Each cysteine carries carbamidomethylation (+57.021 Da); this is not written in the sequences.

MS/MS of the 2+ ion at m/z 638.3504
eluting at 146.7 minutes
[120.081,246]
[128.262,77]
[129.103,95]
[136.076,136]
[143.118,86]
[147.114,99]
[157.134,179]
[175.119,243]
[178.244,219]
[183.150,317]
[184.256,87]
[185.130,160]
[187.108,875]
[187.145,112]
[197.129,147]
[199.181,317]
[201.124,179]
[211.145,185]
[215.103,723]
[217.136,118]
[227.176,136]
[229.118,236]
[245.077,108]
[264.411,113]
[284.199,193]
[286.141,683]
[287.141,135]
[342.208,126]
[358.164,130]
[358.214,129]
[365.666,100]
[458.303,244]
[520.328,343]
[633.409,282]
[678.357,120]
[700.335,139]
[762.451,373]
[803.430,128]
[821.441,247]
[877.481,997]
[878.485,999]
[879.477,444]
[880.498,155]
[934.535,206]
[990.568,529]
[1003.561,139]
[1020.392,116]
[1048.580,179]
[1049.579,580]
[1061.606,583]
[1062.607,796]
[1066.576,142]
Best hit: DVALDEIVVFR
P(correct): 99%
Modifications: none
Precursor error: -0.6 ppm
Matched intensity: 56%
Residues whose order the peaks leave open: D1-V2, V8-F10
Assigned peaks: [(878.485, "y(7)+ iso1"), (877.481, "y(7)+"), (187.108, "a(2)+"), (215.103, "b(2)+"), (286.141, "b(3)+"), (1061.606, "y(9)+"), (990.568, "y(8)+"), (762.451, "y(6)+"), (520.328, "y(4)+"), (633.409, "y(5)+"), (120.081, "immonium F"), (175.119, "y(1)+"), (229.118, "int. LD"), (284.199, "int. VAL"), (157.134, "int. AL-CO"), (201.124, "int. LD-CO"), (185.130, "int. AL"), (358.164, "int. LDE"), (245.077, "int. DE")]

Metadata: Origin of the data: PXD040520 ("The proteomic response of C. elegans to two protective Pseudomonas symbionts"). Species of origin: Caenorhabditis elegans. Sample details: material: whole body; genotype: wild type; treatment: Pseudomonas lurida MYb11; time: 12 h post L4 (young adult); medium: peptone-free medium plates. The peptides come from proteins digested with trypsin. Precursors were fragmented using HCD; instrument: Orbitrap Fusion Lumos.